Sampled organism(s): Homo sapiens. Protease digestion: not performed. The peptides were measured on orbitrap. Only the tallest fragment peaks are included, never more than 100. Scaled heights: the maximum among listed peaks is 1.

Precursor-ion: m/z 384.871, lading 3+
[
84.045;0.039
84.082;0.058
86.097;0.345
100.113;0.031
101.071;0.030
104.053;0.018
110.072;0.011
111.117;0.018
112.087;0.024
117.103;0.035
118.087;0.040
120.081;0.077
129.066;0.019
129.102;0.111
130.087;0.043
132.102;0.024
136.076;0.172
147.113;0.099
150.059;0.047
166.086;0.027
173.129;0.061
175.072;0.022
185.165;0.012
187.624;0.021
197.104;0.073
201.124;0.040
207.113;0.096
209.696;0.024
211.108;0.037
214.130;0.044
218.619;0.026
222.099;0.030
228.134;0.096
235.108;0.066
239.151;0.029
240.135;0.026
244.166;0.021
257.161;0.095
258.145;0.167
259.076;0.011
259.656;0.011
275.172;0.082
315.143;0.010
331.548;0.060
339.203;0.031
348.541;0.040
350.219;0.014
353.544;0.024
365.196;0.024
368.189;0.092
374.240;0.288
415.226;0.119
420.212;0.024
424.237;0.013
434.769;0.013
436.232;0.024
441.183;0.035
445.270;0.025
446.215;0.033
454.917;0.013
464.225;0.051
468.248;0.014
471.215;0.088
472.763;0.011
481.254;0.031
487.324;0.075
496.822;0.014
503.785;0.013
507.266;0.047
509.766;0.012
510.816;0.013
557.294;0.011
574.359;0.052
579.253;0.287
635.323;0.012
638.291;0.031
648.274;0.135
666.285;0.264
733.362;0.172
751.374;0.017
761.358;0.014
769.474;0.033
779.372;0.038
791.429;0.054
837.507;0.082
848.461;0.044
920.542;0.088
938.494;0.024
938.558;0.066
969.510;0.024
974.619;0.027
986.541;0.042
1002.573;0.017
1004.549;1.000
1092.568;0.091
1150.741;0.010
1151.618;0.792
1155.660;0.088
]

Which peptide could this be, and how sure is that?
GRYSDSLVQK 0.99

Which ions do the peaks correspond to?
Q-NH3 immonium = 84.045, K-NH3 immonium = 84.082, L/I immonium = 86.097, Q immonium = 101.071, R-NH3 immonium = 112.087, y1-H2O = 129.102, y1-NH3 = 130.087, Y immonium = 136.076, y1 = 147.113, y3²⁺ = 187.624, b2-NH3 = 197.104, b2 = 214.130, y4²⁺ = 244.166, y2-H2O = 257.161, y2-NH3 = 258.145, y2 = 275.172, y3 = 374.240, a4 = 436.232, b4-H2O = 446.215, b4 = 464.225, y4 = 487.324, y5 = 574.359, b5 = 579.253, a6 = 638.291, b6-H2O = 648.274, b6 = 666.285, a7 = 751.374, b7-H2O = 761.358, b7 = 779.372

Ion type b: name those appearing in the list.
b2, b4, b5, b6 and b7.

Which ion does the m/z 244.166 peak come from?
Ion y4²⁺ is the peak at m/z 244.166: the last 4 residues (LVQK), charge 2+.

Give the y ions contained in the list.
y1, y2, y3, y4 and y5.

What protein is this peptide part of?
DNA mismatch repair protein Msh6 (MSH6, P52701), residues 467 to 476.